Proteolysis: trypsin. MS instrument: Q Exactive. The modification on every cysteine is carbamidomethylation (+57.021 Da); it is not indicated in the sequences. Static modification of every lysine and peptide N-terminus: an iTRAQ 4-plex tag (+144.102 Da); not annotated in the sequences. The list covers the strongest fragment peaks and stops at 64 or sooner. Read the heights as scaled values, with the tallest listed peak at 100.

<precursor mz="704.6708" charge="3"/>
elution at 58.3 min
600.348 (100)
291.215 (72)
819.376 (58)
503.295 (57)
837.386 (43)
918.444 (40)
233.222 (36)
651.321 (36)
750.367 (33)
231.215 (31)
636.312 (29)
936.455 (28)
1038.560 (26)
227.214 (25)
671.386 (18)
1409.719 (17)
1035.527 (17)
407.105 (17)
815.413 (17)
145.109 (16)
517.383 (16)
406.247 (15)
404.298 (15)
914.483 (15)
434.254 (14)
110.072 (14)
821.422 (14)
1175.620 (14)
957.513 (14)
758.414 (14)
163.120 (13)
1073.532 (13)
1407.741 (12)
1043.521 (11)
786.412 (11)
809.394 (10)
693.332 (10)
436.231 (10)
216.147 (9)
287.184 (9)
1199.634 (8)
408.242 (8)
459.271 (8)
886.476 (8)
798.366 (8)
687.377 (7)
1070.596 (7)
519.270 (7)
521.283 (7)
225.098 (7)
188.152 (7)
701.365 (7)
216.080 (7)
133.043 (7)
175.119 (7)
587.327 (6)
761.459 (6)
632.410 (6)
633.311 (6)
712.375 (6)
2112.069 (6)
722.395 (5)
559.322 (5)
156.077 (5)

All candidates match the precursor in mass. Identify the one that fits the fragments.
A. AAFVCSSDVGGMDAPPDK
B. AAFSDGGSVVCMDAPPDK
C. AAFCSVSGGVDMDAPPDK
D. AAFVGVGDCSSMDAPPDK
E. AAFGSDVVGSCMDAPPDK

B - AAFSDGGSVVCMDAPPDK.

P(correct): 99%
Marked peaks: 291.22 y1 | 406.25 y2 | 503.30 y3 | 600.35 y4 | 671.39 y5 | 786.41 y6 | 216.15 b1 | 287.18 b2 | 434.25 b3 | 521.28 b4 | 636.31 b5 | 693.33 b6 | 837.39 b8 | 936.46 b9 | 1035.53 b10 | 819.38 b8-18 | 918.44 b9-18 | 188.15 a1 | 809.39 a8 | 407.11 int. CMD | 133.04 C(cam) immonium | 145.11 cleaved tag